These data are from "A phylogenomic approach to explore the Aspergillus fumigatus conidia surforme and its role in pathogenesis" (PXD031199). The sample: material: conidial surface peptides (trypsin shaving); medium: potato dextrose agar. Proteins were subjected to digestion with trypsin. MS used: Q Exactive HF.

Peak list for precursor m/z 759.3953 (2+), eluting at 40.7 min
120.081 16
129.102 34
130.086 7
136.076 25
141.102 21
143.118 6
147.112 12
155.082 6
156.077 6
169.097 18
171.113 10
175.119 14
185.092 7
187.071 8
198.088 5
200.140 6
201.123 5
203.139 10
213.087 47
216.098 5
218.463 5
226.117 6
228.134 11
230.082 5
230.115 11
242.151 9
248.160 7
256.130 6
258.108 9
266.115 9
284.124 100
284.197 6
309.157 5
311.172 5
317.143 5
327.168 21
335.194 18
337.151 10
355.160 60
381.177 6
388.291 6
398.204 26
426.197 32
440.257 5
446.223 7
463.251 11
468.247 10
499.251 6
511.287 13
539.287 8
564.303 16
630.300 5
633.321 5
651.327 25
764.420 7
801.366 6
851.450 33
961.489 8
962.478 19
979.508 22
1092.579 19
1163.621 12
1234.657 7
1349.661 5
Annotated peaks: y1 = 147.112, y2 = 248.160, y3 = 335.194, y4 = 463.251, y5 = 564.303, y6 = 651.327, y7 = 764.420, y8 = 851.450, y9 = 979.508, y10 = 1092.579, y11 = 1163.621, y12 = 1234.657, b2 = 169.097, b3 = 284.124, b4 = 355.160, b5 = 426.197, b6 = 539.287, y1-H2O = 129.102, y1-NH3 = 130.086, y4-NH3 = 446.223, y6-H2O = 633.321, y9-H2O = 961.489, y9-NH3 = 962.478, b3-H2O = 266.115, b4-H2O = 337.151, a2 = 141.102, a3 = 256.130, a4 = 327.168, a5 = 398.204, a6 = 511.287, internal PD-CO = 185.092, internal DA = 187.071, internal QS-H2O = 198.088, internal SL = 201.123, internal PD = 213.087, internal QS = 216.098, internal TQ = 230.115, internal IQ = 242.151, internal DAA = 258.108, internal STQ = 317.143, internal PDAAI = 468.247
Rank 1: APDAAIQSLSTQSTK
Confidence: 0.99
PTMs: none
Precursor mass error: +1.8 ppm
Intensity explained: 80%
Bond coverage: 13 of 14
Order taken from the database: A1-P2